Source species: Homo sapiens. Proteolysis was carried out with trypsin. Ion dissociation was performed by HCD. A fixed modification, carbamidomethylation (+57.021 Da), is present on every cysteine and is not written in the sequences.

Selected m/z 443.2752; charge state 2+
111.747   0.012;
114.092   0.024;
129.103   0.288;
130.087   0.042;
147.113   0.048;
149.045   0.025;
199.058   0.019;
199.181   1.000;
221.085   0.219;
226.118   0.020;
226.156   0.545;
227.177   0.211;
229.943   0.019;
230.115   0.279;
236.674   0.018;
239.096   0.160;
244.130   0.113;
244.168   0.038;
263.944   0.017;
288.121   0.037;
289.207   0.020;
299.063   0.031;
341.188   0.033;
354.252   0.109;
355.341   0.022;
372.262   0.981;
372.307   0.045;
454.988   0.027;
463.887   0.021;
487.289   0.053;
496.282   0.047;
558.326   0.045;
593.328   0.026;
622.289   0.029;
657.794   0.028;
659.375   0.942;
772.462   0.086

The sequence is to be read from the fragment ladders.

The precursor sits at m/z 443.2752 with charge 2+, so the neutral mass is 884.536 Da.

y series (read from the C-terminus; start 19.018, water plus a proton):
y1 147.113: +128.095 = K
y3 372.262: +225.149 = tentatively K + P, order unknown
y4 487.289: +115.027 = D
y5 558.326: +71.037 = A
y6 659.375: +101.049 = T
y7 772.462: +113.087 = L/I
Gap from the last y ion to MH+: 113.08 = L/I

So far the sequence reads LLTAD{225.149}K, with masses in place of the unread parts. I and L are not distinguished.

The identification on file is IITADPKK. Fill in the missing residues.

225.149: PK, 225.148 by calculation
Total: 884.533 Da calculated, 884.536 Da from the precursor.

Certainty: high
Marked peaks: y1-H2O at 129.10; y1-NH3 at 130.09; y1 at 147.11; a2 at 199.18; int. PK at 226.16; b2 at 227.18; int. TAD at 288.12; y3-H2O at 354.25; y3 at 372.26; y4 at 487.29; b5-H2O at 496.28; y5 at 558.33; b6-H2O at 593.33; y6 at 659.38; y7 at 772.46